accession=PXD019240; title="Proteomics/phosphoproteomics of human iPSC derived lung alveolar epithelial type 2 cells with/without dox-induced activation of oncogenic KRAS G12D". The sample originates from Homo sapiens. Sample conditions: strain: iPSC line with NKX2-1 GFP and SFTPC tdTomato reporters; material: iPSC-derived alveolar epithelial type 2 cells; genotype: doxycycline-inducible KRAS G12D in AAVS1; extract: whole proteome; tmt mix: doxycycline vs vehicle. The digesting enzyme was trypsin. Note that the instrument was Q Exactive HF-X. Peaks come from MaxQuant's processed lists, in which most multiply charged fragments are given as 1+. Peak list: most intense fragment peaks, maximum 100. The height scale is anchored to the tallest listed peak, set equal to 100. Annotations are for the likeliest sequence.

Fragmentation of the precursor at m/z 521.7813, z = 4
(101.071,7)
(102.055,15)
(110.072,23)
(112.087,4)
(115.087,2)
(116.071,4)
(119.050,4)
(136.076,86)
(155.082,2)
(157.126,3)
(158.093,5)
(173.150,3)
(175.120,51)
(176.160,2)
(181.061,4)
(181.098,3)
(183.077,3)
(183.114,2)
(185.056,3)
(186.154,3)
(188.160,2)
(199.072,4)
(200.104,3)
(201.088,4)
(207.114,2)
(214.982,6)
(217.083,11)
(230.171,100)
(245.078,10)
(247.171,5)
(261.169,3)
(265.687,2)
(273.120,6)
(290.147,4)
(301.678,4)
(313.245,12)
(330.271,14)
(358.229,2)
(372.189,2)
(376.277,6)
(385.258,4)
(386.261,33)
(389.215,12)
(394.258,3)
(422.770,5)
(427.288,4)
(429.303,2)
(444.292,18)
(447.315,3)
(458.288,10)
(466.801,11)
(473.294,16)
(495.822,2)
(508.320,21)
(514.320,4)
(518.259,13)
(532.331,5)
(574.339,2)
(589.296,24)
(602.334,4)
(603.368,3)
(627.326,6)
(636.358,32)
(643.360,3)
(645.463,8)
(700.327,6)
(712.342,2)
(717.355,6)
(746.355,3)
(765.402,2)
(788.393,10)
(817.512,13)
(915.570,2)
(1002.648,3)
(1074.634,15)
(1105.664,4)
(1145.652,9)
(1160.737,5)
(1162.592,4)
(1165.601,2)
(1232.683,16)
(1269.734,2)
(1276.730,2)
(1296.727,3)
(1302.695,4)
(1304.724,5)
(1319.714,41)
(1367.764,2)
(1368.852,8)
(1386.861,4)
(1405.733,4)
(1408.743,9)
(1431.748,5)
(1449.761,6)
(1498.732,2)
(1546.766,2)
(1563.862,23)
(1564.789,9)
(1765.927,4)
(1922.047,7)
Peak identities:
immonium Q	101.071
immonium E	102.055
immonium R-NH3	112.087
immonium Y	136.076
y1-NH3	158.093
y1	175.120
whole tag	230.171
b2++	261.169
y2-NH3	273.120
y2	290.147
y3-NH3	372.189
y3	389.215
internal SSK(tmt)-H2O	514.320
y4	518.259
internal SSK(tmt)	532.331
y5	589.296
internal K(tmt)DE	602.334
internal SSK(tmt)A	603.368
b3	636.358
y6-NH3	700.327
y6	717.355
b4	765.402
y7	788.393
y8	1145.652
y9	1232.683
b7	1296.727
y10-NH3	1302.695
y10	1319.714
b8	1367.764
y12-NH3	1546.766
Match: YK(tmt)DESSK(tmt)AQAEVDR
Match confidence: near certain
Calculated monoisotopic mass: 2083.0951 Da; Share of listed intensity explained: 52%; Bonds covered: 12 of 13; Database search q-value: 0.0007; Protein match: ELKS/Rab6-interacting/CAST family member 1 (ERC1, Q8IUD2)